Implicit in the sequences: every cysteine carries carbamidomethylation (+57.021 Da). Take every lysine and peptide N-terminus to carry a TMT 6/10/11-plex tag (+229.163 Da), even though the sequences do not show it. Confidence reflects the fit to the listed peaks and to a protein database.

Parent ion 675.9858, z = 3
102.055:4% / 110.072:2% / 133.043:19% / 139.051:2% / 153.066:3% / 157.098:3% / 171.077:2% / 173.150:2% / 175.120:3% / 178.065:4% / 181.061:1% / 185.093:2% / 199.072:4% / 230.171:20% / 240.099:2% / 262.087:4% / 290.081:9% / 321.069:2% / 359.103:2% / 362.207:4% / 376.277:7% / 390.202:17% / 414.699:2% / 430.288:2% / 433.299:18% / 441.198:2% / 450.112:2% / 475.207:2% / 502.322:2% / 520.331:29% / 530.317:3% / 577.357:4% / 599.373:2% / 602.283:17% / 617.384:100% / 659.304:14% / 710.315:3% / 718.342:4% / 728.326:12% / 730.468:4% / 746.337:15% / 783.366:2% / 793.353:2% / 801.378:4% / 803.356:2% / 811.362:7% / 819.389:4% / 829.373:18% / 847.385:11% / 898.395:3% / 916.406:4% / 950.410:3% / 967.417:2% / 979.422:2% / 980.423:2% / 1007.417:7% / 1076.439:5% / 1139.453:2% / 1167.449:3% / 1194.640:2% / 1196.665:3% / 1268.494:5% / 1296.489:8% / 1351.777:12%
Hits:
#1 CPDGSTCCELPSGK (confidence 0.99)
Calculated mass: 2024.9371 Da
Intensity explained: 79%
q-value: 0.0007
From protein: Progranulin (GRN, P28799)
Protein positions: 215-228
Taxon: Homo sapiens
Measured neutral mass: 2024.936 Da
Residues the ladder does not order: P2-D3
Annotated peaks:
| m/z | ion |
|---|---|
| 617.384 | y(4) |
| 520.331 | y(3) |
| 230.171 | tag ion |
| 133.043 | imm C(cam) |
| 829.373 | b(6)-H2O |
| 433.299 | y(2) |
| 390.202 | b(1) |
| 602.283 | b(3) |
| 746.337 | b(5) |
| 659.304 | b(4) |
| 728.326 | b(5)-H2O |
| 847.385 | b(6) |
| 290.081 | internal CE |
| 1296.489 | b(9) |
| 1007.417 | b(7) |
| 376.277 | y(1) |
| 1268.494 | a(9) |
| 362.207 | a(1) |
| 730.468 | y(5) |
| 262.087 | internal TC |
| 718.342 | a(5) |
| 102.055 | imm E |
| 819.389 | a(6) |
| 157.098 | internal PS-CO |
| 1167.449 | b(8) |
| 599.373 | y(4)-H2O |
| 321.069 | internal CC |
| 450.112 | internal CCE |
| 185.093 | internal PS |
| 1139.453 | a(8) |
| 979.422 | a(7) |
| 502.322 | y(3)-H2O |

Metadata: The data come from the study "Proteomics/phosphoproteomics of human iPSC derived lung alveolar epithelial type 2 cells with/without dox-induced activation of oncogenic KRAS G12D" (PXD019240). The biological source of the sample is Homo sapiens. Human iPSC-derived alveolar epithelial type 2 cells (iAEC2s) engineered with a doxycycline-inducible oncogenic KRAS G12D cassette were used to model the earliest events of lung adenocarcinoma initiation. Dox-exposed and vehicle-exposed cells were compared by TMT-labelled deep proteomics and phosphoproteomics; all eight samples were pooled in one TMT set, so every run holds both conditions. Recorded for this sample: strain: iPSC line with NKX2-1 GFP and SFTPC tdTomato reporters; material: iPSC-derived alveolar epithelial type 2 cells; genotype: doxycycline-inducible KRAS G12D in AAVS1; extract: whole proteome; tmt mix: doxycycline vs vehicle. The digest was prepared with trypsin. Data acquired on Q Exactive HF-X. The peak lists were processed by MaxQuant, which moves fragments of known charge to their 1+ m/z.